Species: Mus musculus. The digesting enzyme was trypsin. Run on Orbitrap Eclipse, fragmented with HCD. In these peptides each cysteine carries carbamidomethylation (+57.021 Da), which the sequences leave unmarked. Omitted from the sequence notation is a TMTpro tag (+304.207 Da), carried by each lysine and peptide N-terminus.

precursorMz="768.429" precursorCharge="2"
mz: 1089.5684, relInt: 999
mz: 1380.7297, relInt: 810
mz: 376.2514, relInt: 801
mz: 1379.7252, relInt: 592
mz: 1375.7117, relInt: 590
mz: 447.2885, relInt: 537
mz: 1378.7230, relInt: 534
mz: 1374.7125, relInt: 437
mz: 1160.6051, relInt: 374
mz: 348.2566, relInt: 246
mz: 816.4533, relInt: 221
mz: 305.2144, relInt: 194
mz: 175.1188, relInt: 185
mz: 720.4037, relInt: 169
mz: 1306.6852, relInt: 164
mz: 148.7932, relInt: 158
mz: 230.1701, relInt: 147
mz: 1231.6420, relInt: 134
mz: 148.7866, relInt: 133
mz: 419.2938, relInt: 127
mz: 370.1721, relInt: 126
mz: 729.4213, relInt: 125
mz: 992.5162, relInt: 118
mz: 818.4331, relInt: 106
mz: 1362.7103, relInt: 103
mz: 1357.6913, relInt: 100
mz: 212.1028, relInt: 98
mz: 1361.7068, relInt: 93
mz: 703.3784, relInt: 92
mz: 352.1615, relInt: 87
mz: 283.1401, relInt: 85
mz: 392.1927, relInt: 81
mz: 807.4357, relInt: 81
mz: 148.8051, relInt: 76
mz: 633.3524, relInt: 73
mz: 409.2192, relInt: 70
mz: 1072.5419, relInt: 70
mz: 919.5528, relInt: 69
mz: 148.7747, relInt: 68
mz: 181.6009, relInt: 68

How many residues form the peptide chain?
The peptide has 13 residues.

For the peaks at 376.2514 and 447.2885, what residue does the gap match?
The two peaks differ by 71.0371; this matches alanine (A), residue mass 71.0371.

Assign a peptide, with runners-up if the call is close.
AAPGGASPTIFSR
Est. probability: 0.99

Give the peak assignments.
- y1, 175.1188
- y3, 409.2192
- y6, 720.4037
- y7, 807.4357
- y10, 992.5162
- y11, 1089.5684
- y12, 1160.6051
- b1, 376.2514
- b2, 447.2885
- b6, 729.4213
- b7, 816.4533
- y3-NH3, 392.1927
- y6-NH3, 703.3784
- y11-NH3, 1072.5419
- a1, 348.2566
- a2, 419.2938
- int(PGG), 212.1028
- int(APGG), 283.1401
- int(PGGAS), 370.1721
- tag ion, 305.2144

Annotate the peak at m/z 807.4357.
m/z 807.4357 is y7: the last 7 residues (SPTIFSR), charge 1+.